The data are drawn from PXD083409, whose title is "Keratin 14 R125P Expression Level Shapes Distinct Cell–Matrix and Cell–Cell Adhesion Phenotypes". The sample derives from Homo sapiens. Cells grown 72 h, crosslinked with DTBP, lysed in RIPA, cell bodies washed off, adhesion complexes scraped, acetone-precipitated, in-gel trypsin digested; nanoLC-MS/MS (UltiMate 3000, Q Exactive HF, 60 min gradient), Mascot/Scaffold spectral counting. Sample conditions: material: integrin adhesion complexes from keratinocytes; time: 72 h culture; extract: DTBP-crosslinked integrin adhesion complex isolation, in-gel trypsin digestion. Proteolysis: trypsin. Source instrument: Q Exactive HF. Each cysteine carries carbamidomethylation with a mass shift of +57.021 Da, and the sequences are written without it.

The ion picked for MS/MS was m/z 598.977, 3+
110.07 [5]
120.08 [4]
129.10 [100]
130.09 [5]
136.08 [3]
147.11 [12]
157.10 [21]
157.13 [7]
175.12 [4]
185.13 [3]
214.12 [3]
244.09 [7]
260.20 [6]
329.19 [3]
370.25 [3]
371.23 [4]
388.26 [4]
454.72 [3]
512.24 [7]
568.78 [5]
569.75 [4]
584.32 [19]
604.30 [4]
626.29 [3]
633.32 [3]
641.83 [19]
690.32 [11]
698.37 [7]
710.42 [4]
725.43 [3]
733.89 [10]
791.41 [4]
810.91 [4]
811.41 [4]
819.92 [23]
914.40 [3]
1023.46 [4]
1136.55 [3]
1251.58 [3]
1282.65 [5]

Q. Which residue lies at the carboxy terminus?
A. Lysine, i.e. K.

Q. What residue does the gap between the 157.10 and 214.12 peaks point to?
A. The distance between the peaks is 57.02, which fits the residue mass of glycine (G), 57.02.

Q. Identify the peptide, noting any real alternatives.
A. GVGDAIN(deam)NGRDHSIQIK (strong, 90%); else GVGDAINN(deam)GRDHSIQIK (very weak, 5%)

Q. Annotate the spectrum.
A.
147.11: y1
260.20: y2
388.26: y3
725.43: y6
584.32: y10^2
1282.65: y11
641.83: y11^2
698.37: y12^2
733.89: y13^2
791.41: y14^2
819.92: y15^2
157.10: b2
214.12: b3
130.09: y1-NH3
370.25: y3-H2O
371.23: y3-NH3
633.32: y11-NH3^2
810.91: y15-H2O^2
811.41: y15-NH3^2
129.10: a2
157.13: int. AI-CO
185.13: int. AI
244.09: int. GDA
110.07: H immonium

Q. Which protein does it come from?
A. Laminin subunit alpha-3 (LAMA3, Q16787), residues 2669 to 2685.

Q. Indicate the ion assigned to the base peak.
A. m/z 129.10 is labelled a2, which refers to the first 2 residues (GV), charge 1+, minus CO.